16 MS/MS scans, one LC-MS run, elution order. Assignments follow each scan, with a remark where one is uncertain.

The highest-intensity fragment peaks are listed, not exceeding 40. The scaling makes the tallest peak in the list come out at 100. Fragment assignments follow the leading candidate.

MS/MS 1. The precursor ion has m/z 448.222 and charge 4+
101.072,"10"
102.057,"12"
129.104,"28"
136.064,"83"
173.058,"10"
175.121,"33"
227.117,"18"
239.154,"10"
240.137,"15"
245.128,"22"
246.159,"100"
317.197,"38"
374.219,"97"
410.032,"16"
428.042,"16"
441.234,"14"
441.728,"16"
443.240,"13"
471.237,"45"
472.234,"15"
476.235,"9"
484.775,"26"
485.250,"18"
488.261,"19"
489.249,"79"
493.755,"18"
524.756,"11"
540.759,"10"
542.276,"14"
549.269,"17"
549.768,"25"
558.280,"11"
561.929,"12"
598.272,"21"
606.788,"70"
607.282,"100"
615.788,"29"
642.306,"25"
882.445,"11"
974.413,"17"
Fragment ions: y1 (175.121); y2 (246.159); y3 (317.197); y4 (374.219); y5 (489.249); y5++ (245.128); b8++ (493.755); b9++ (558.280); b10++ (615.788); b2-H2O (239.154); b2-NH3 (240.137); b7-NH3 (882.445); b7-H2O++ (441.234); b7-NH3++ (441.728); b9-H2O++ (549.269); b9-NH3++ (549.768); b10-H2O++ (606.788); b10-NH3++ (607.282); b11-H2O++ (642.306); a1 (101.072); int N[+0.9840]G (173.058); imm E (102.057)
Proposed sequence: QKEERLDSEDAN[+0.9840]GAAR, probability 0.60; QKEERLDSEDANGAAR selected as M+1, probability 0.30

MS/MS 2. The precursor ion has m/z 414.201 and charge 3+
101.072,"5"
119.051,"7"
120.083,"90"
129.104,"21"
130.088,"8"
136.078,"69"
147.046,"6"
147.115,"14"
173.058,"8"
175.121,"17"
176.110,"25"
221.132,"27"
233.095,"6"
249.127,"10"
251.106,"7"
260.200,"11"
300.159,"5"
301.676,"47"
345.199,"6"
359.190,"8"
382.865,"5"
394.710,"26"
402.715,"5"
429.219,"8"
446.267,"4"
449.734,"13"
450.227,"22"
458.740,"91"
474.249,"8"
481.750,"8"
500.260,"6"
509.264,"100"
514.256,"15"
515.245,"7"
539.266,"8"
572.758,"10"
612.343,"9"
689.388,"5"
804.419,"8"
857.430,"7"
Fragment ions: y1 (147.115); y2 (260.200); y4 (446.267); y6 (689.388); y6++ (345.199); y7 (804.419); y7++ (402.715); y9++ (481.750); y10++ (539.266); y1-H2O (129.104); y1-NH3 (130.088); a2 (251.106); int GEI (300.159); imm Y (136.078)
Proposed sequence: YDGTN[+0.9840]DKGEIK, probability 0.65; YDGTN[+0.9840]DKGELK, probability 0.30

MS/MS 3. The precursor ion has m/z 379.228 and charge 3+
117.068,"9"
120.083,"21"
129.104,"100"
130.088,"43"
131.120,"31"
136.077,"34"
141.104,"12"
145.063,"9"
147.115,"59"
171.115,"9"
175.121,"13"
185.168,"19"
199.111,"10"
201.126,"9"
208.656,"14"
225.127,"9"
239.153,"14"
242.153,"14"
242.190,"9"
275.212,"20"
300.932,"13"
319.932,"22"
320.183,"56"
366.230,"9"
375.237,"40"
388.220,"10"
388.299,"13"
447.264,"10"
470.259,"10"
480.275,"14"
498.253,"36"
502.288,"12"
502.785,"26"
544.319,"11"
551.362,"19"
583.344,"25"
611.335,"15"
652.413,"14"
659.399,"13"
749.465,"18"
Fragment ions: y1 (147.115); y2 (275.212); y3 (388.299); y4 (551.362); y5 (652.413); y6 (749.465); y6++ (375.237); y8++ (447.264); b2 (242.153); y1-H2O (129.104); y1-NH3 (130.088); y6-H2O++ (366.230); y9-H2O++ (502.288); y9-NH3++ (502.785); b2-NH3 (225.127); imm Y (136.077)
Proposed sequence: LQGSPTYIKK selected as M+1, probability 0.98

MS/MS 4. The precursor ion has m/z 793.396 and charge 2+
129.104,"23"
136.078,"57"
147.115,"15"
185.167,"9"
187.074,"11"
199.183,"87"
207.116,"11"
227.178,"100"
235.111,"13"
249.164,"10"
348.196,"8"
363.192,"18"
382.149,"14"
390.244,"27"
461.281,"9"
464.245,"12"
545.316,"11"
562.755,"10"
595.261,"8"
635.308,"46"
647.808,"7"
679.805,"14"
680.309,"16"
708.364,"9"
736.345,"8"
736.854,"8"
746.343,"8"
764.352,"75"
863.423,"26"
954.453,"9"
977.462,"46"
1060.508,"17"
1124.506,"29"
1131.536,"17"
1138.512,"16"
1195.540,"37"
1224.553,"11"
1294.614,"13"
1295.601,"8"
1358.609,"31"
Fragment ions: y1 (147.115); y3 (363.192); y4 (464.245); y6 (635.308); y7 (764.352); y8 (863.423); y9 (977.462); y10 (1124.506); y10++ (562.755); y11 (1195.540); y12 (1358.609); y12++ (679.805); y13++ (736.345); b2 (227.178); b3 (390.244); b4 (461.281); y1-H2O (129.104); y7-H2O (746.343); y10-CH4SO (1060.508); y11-CH4SO (1131.536); y12-CH4SO (1294.614); y12-CH4SO++ (647.808); a2 (199.183); int EG (187.074); int YA-CO (207.116); int YA (235.111); int LYA (348.196); int YAM[+15.9949] (382.149); imm Y (136.078); y12++ M+1 (680.309); y13++ M+1 (736.854)
Proposed sequence: ILYAM[+15.9949]NVEGNTSEK selected as M+1, probability 0.99

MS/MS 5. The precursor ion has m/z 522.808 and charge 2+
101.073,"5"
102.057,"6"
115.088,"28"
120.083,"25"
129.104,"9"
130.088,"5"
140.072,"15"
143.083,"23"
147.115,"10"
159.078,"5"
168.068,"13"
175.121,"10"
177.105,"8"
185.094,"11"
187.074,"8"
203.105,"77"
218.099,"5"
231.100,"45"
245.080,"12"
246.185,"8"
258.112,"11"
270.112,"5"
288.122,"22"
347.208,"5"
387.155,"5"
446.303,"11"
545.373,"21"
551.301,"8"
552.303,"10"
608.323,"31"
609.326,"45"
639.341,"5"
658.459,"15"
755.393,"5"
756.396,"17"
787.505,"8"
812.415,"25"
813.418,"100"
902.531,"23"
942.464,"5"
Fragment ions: y1 (147.115); y2 (246.185); y4 (446.303); y5 (545.373); y6 (658.459); y7 (787.505); y8 (902.531); b2 (143.083); b3 (258.112); b4 (387.155); y1-H2O (129.104); y1-NH3 (130.088); a2 (115.088); imm E (102.057)
Proposed sequence: AAN[+0.9840]EIVTVVK, probability 0.99

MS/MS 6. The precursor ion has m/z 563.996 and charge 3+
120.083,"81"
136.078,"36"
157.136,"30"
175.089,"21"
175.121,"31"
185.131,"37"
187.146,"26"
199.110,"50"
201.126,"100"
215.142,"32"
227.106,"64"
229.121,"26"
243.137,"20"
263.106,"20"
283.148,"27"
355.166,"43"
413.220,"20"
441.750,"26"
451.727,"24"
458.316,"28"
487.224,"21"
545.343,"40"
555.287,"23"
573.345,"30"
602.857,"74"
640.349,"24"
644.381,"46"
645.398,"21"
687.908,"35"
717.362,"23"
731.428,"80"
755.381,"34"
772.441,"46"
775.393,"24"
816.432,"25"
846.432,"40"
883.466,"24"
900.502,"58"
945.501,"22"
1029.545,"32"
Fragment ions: y1 (175.121); y10++ (545.343); y11++ (602.857); y13++ (687.908); y14++ (731.428); b2 (229.121); b4-H2O (355.166); a2 (201.126)
Proposed sequence: DLSGIN[+0.9840]GVVRPGIVHR, probability 0.90

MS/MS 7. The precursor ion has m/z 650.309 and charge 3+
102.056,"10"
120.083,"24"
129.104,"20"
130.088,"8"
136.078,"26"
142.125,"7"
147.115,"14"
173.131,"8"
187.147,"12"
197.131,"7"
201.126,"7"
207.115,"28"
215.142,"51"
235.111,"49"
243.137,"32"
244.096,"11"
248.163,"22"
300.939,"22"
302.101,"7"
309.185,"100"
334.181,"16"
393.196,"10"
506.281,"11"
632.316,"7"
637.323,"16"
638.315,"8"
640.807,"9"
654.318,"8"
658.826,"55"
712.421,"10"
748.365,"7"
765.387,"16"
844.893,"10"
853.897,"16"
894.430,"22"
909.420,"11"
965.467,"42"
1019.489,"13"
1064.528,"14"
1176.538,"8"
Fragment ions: y1 (147.115); y2 (248.163); y5 (654.318); y8 (1019.489); y13++ (853.897); b2 (243.137); y1-H2O (129.104); y1-NH3 (130.088); y10-H2O++ (658.826); y13-H2O++ (844.893); y14-H2O++ (909.420); a2 (215.142); imm E (102.056); imm Y (136.078)
Proposed sequence: LEENEW[+15.9949]LDHLNYETK, probability 0.35

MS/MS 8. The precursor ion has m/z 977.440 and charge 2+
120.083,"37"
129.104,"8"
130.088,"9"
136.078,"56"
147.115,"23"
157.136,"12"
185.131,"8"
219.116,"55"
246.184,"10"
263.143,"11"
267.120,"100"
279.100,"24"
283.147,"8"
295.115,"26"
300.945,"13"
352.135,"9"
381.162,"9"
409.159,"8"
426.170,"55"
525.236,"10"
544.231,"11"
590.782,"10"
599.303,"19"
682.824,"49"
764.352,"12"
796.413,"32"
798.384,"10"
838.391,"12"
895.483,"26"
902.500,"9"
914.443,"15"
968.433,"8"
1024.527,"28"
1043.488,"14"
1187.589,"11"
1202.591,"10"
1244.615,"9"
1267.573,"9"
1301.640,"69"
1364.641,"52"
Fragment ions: y4 (599.303); y7 (914.443); y8 (1043.488); y9++ (590.782); y10 (1267.573); y11 (1364.641); y11++ (682.824); y12++ (764.352); b2 (279.100); b3 (426.170); parent-NH3++ (968.433); imm F (120.083); imm Y (136.078)
Proposed sequence: YDFYPSHESIDFYNR selected as M+1, probability 0.99

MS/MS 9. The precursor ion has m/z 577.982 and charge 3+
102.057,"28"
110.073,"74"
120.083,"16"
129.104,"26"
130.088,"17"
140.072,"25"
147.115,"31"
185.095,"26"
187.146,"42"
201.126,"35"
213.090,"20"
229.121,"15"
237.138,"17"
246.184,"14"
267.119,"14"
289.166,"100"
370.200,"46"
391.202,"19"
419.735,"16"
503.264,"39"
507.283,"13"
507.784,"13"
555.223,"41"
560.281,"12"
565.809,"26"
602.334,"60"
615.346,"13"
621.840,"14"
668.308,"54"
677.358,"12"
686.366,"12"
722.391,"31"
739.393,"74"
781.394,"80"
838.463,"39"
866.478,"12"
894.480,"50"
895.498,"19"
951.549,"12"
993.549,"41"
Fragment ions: y2 (289.166); y4 (503.264); y5 (602.334); y6 (739.393); y6++ (370.200); y7 (838.463); y7++ (419.735); y8 (951.549); b5 (555.223); b6 (668.308); b7 (781.394); b7++ (391.202); b8 (894.480); b9 (993.549); b10++ (565.809); b11++ (615.346); b13++ (722.391); a8 (866.478); int DL-CO (201.126); int DL (229.121); int VH (237.138); imm H (110.073)
Proposed sequence: RN[-17.0265]DADLLIVHVVDNR, probability 0.70

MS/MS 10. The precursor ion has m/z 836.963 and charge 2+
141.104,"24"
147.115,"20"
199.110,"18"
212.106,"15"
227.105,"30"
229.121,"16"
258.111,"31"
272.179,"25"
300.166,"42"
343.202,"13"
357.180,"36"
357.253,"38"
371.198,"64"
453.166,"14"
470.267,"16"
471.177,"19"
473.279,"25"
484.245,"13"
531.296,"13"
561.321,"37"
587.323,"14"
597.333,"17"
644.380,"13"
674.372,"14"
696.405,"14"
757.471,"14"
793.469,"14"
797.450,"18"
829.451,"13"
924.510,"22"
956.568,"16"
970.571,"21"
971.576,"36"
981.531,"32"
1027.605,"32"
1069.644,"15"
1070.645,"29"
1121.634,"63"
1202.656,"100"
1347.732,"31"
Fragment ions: y1 (147.115); y4 (473.279); y5 (587.323); y7 (829.451); y10 (1202.656); b2 (229.121); b4 (371.198); b5 (470.267); a4 (343.202); int DAA (258.111); int LEN (357.180)
Proposed sequence: LDAAVPYLLENPQTK selected as M+1, probability 0.99

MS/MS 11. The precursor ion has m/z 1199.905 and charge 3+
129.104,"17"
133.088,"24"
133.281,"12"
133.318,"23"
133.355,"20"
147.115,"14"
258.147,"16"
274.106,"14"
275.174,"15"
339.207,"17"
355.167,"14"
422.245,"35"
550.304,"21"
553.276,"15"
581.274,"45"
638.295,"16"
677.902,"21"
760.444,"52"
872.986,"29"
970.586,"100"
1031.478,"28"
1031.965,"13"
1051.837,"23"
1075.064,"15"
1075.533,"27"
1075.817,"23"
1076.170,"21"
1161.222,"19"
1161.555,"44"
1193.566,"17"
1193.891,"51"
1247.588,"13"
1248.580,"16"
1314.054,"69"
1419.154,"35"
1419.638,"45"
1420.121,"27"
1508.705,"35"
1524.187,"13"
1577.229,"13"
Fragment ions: y1 (147.115); y2 (275.174); y3 (422.245); y4 (550.304); y6 (760.444); y8 (970.586); y11++ (677.902); y15++ (872.986); y28++ (1508.705); y29++ (1577.229); y33+++ (1161.222); b3 (274.106); b6 (581.274); b7 (638.295); b26++ (1314.054); b28++ (1419.154); b30++ (1524.187); y1-H2O (129.104); y2-NH3 (258.147); b4-H2O (355.167); a6 (553.276); parent-H2O+++ (1193.566); parent-NH3+++ (1193.891); int PIQ (339.207); y33+++ M+1 (1161.555)
Proposed sequence: DGTVAHGGC[+57.0215]TFC[+57.0215]SVSGSGDFAGDRIDPLPIQFQK selected as M+1, probability 0.90

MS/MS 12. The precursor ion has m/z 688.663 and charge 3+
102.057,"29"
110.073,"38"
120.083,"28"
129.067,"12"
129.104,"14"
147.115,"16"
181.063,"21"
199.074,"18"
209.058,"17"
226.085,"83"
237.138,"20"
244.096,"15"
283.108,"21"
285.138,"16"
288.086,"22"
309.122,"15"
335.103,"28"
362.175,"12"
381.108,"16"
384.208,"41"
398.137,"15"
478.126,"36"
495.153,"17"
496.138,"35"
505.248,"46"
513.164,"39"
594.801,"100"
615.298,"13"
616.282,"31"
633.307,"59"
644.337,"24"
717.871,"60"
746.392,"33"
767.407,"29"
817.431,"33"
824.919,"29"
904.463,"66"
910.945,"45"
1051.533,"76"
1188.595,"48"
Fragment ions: y1 (147.115); y5 (505.248); y6 (633.307); y7 (746.392); y8 (817.431); y9 (904.463); y10 (1051.533); y11 (1188.595); y11++ (594.801); y12++ (644.337); y13++ (717.871); y14++ (767.407); y15++ (824.919); y17++ (910.945); b2 (244.096); y1-H2O (129.104); y6-H2O (615.298); y6-NH3 (616.282); b2-H2O (226.085); b3-H2O (283.108); b4-H2O (398.137); b5-H2O (513.164); a1 (102.057); int VH (237.138); int HF (285.138); int GDD (288.086); int DVF (362.175); int FVH (384.208); imm H (110.073); imm F (120.083)
Proposed sequence: ENGDDVFVHFSAIQGD[-18.0106]GFK, probability 0.85

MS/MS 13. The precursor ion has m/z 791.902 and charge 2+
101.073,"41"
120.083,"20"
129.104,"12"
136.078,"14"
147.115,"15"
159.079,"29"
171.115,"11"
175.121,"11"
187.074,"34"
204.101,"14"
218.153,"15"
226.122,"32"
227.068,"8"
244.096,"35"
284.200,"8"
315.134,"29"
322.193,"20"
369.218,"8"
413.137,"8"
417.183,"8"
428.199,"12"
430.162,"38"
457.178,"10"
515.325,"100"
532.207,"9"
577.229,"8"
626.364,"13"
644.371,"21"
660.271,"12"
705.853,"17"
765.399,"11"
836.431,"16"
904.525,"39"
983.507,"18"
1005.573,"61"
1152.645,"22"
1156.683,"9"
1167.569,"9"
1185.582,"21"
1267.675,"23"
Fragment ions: y1 (147.115); y2 (218.153); y5 (515.325); y6 (644.371); y8 (904.525); y9 (1005.573); y10 (1152.645); y11 (1267.675); b2 (187.074); b3 (315.134); b4 (430.162); b5 (577.229); y1-H2O (129.104); y6-H2O (626.364); b4-NH3 (413.137); b6-H2O (660.271); a2 (159.079); int QD (244.096); int PSLA (369.218); imm Q (101.073); imm F (120.083)
Proposed sequence: DAQDFTIFEPSLAK selected as M+1, probability 0.99

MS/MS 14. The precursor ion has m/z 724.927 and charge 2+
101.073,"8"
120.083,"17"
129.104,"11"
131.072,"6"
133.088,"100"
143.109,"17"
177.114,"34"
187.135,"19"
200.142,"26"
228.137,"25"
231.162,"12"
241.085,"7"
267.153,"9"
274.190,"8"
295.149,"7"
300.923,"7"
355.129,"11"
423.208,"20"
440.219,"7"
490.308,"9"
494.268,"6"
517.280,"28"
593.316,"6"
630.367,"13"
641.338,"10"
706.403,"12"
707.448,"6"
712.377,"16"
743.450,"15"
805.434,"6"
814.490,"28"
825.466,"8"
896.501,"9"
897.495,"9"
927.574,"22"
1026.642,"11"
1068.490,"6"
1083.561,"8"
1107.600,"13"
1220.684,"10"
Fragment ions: y5 (517.280); y6 (630.367); y7 (743.450); y8 (814.490); y9 (927.574); y10 (1026.642); b2 (295.149); b3 (423.208); b6 (706.403); a2 (267.153); imm Q (101.073); imm F (120.083)
Proposed sequence: FFQVLALIPGTSR, probability 0.99

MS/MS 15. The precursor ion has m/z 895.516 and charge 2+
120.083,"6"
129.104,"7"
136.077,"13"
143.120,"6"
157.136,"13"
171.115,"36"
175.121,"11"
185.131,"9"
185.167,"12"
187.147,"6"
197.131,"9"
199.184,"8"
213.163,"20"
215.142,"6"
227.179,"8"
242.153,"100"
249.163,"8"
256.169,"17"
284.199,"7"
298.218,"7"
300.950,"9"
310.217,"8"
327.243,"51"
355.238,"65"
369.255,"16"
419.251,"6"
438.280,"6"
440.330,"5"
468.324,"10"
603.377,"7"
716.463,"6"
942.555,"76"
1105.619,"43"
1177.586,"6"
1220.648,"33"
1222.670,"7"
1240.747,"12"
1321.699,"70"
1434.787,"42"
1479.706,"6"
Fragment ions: y1 (175.121); y3 (419.251); y5 (603.377); y6 (716.463); y8 (942.555); y9 (1105.619); y10 (1220.648); y11 (1321.699); y12 (1434.787); b2 (171.115); b3 (242.153); b4 (355.238); b5 (468.324); a2 (143.120); a4 (327.243); a5 (440.330); int AI-CO (157.136); int AI (185.131); int IT-CO (187.147); int IT-H2O (197.131); int II-CO (199.184); int IT (215.142); int II (227.179); int AAI (256.169); int AII (298.218); int AAII (369.255); imm Y (136.077)
Proposed sequence: VAAIITDYPEIALMIR selected as M+1, probability 0.99

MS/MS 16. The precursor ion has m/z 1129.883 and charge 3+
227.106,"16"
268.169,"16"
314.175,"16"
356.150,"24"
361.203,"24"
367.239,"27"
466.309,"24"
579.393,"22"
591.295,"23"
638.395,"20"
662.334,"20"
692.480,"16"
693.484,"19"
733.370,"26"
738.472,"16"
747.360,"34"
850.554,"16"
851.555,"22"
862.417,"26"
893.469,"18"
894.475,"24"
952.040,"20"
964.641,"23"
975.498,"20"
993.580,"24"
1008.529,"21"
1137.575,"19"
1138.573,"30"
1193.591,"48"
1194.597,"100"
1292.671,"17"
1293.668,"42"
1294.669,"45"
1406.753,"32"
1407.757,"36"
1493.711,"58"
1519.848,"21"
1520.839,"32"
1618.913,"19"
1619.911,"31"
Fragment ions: y2 (361.203); y4 (591.295); y5 (662.334); y6 (733.370); y7 (862.417); y8 (975.498); y9 (1138.573); y12 (1493.711); y12++ (747.360); b3 (314.175); int PEE (356.150)
Proposed sequence: AEIYTNDLGTDIQETDIPEEYLEAATEWR selected as M+2, probability 0.85; AEIYTN[+0.9840]DLGTDIQETDIPEEYLEAATEWR selected as M+1, probability 0.05

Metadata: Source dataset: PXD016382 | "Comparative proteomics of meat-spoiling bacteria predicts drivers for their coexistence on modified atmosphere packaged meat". Cells lysed in 8 M urea by bead beating, reduced (DTT), alkylated (chloroacetamide), trypsin digested, desalted; nanoLC C18 50 min gradient on Q Exactive HF-X, DDA, HCD, positive mode, label-free quantification. Sample details: material: bacterial cells; medium: meat simulation medium; time: exponential growth phase. Proteins were digested with trypsin. Instrument = Q Exactive HF-X; fragmentation = HCD.